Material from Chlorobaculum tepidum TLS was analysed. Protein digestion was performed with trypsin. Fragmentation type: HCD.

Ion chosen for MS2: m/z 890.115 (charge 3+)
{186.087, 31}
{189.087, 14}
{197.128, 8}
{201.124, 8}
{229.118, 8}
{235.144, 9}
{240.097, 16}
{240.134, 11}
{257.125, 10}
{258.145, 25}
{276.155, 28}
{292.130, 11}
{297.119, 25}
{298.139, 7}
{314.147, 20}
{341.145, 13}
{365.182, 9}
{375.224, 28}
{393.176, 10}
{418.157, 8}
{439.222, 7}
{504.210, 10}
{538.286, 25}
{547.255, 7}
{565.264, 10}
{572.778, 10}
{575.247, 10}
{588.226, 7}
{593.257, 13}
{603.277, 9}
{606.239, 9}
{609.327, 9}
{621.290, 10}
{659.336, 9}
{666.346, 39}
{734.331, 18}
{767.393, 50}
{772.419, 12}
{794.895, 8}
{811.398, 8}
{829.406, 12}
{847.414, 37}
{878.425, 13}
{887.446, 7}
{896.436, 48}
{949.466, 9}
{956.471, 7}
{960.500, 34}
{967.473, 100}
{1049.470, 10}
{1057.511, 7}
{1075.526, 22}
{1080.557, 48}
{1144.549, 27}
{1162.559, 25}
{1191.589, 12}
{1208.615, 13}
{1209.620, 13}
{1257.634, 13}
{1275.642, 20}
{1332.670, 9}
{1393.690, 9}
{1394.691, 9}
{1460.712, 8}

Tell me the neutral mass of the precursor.
The m/z less the proton mass (1.00728), all multiplied by 3, is 2667.323 Da.

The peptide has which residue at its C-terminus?
K (lysine).

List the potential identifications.
STGGSTDKLIDSIGQQLAETGAYVEK, probability 99%

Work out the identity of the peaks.
186.087 -> int(GQ), 189.087 -> b2, 201.124 -> int(SI), 229.118 -> int(ID), 257.125 -> int(QQ), 258.145 -> y2-H2O, 276.155 -> y2, 292.130 -> int(GAY), 314.147 -> int(GQQ), 375.224 -> y3, 393.176 -> int(TGAY), 538.286 -> y4, 572.778 -> b12-H2O++, 588.226 -> b7-H2O, 606.239 -> b7, 609.327 -> y5, 666.346 -> y6, 734.331 -> b8, 767.393 -> y7, 794.895 -> b16++, 829.406 -> b9-H2O, 847.414 -> b9, 878.425 -> y8-H2O, 896.436 -> y8, 949.466 -> y9-H2O, 960.500 -> b10, 967.473 -> y9, 1057.511 -> b11-H2O, 1075.526 -> b11, 1080.557 -> y10, 1144.549 -> b12-H2O, 1162.559 -> b12, 1191.589 -> y11-NH3, 1208.615 -> y11, 1209.620 -> y11 isotope, 1257.634 -> b13-H2O, 1275.642 -> b13, 1332.670 -> b14, 1393.690 -> y13, 1394.691 -> y13 isotope, 1460.712 -> b15